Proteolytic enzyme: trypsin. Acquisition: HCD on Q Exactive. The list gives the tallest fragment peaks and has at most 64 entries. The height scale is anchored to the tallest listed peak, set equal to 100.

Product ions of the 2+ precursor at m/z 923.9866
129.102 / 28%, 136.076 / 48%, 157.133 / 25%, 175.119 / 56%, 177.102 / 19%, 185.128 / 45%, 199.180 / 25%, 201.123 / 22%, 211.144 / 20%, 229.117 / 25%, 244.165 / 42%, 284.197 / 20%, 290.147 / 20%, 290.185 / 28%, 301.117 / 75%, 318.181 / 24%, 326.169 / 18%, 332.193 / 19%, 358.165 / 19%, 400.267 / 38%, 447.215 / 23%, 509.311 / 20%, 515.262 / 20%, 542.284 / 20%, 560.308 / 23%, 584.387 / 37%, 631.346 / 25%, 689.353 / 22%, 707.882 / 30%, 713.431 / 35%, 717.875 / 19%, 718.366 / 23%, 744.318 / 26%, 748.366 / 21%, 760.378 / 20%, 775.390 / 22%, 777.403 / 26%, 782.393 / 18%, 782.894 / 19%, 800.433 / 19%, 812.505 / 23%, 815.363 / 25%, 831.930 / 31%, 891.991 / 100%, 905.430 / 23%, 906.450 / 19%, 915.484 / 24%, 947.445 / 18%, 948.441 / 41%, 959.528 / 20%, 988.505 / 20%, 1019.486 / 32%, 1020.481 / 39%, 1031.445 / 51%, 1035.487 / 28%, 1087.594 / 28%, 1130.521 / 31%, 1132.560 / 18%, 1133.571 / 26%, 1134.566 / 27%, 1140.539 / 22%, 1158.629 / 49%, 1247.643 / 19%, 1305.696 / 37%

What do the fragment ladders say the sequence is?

The 2+ precursor ion, m/z 923.9866, has neutral mass 1845.959 Da.

The y ladder begins at 19.018 (water plus a proton) and is read from the C-terminus:
y2 244.165: +225.147 = a mass that would fit K + P
y3 400.267: +156.102 = R
y5 584.387: +184.120 = a mass that would fit A + L/I
y6 713.431: +129.044 = E
y7 812.505: +99.074 = V
y8 959.528: +147.023 = M(+15.99)
y9 1087.594: +128.066 = Q
y10 1158.629: +71.035 = A
y11 1305.696: +147.067 = F
From the last y ion up to MH+: 541.27 = a gap that this step does not resolve

Starting from a proton (1.007), the b series reads from the N-terminus:
b2 185.128: +184.121 = a mass that would fit A + L/I
b3 284.197: +99.069 = V
b5 542.284: +258.087 = possibly E + E
b6 689.353: +147.069 = F
b7 760.378: +71.025 = A
b9 1035.487: +275.109 = a mass that would fit F + Q, or M(+15.99) + Q
b10 1134.566: +99.079 = V

These steps get as far as (184.121 Da)V(258.087 Da)FAQM[+15.9949]VE(184.120 Da)R(225.147 Da), leaving the gaps open.

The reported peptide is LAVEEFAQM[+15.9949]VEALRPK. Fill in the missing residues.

- LA: calculated 184.121, observed 184.121
- EE: calculated 258.085, observed 258.087
- AL: calculated 184.121, observed 184.120
- PK: calculated 225.148, observed 225.147
Whole peptide: calculated 1845.966 Da, measured 1845.959.

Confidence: 0.99
Labelled peaks:
mz,ion
129.102,y1-H2O
157.133,a2
185.128,b2
244.165,y2
284.197,b3
400.267,y3
542.284,b5
584.387,y5
689.353,b6
713.431,y6
717.875,y12++
760.378,b7
782.393,y13++
782.894,y13++ M+1
812.505,y7
831.930,y14++
891.991,parent-CH4SO++
915.484,parent-NH3++
959.528,y8
1035.487,b9
1087.594,y9
1134.566,b10
1158.629,y10
1305.696,y11